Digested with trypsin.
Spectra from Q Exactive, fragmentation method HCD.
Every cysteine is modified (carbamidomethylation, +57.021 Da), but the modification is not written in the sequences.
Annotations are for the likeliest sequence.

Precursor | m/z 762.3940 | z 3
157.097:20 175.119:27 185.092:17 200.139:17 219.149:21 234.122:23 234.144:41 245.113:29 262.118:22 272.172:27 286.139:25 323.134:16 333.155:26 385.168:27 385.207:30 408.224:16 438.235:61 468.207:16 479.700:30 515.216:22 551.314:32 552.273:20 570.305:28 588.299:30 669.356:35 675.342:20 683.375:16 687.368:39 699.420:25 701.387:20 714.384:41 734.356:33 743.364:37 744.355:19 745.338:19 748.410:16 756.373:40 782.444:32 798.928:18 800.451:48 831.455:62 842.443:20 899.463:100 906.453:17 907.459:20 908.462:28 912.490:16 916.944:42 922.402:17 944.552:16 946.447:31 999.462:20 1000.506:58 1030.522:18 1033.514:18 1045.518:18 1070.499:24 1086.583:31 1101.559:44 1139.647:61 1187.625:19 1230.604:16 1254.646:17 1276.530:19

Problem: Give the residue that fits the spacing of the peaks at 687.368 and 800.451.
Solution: The gap is 113.083, which matches leucine or isoleucine (L/I), residue mass 113.084.

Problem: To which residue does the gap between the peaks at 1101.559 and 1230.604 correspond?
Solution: The residue matching the gap of 129.045 is glutamate (E), residue mass 129.043.

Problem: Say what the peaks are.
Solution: 234.144 (y2 +SK), 438.235 (y4 +GF), 551.314 (y5 +I), 714.384 (y6 +Y), 842.443 (y7 +Q), 899.463 (y8 +G), 1000.506 (y9 +T), 1101.559 (y10 +T), 1230.604 (y11 +E), 743.364 (y14 2+ +PSA), 157.097 (b2 +VG), 588.299 (b7), 687.368 (b8 +V), 800.451 (b9 +L), 734.356 (y14-H2O 2+), 669.356 (b8-H2O), 782.444 (b9-H2O)

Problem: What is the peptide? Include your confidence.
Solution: VGSGSTVVLPSAETTGQYIGFSK (99%)

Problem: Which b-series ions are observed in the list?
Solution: b2, b7, b8 and b9.

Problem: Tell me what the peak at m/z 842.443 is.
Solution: What appears at m/z 842.443 is y7, namely the last 7 residues (QYIGFSK), charge 1+.

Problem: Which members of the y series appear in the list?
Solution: y2, y4, y5, y6, y7, y8, y9, y10, y11 and y14.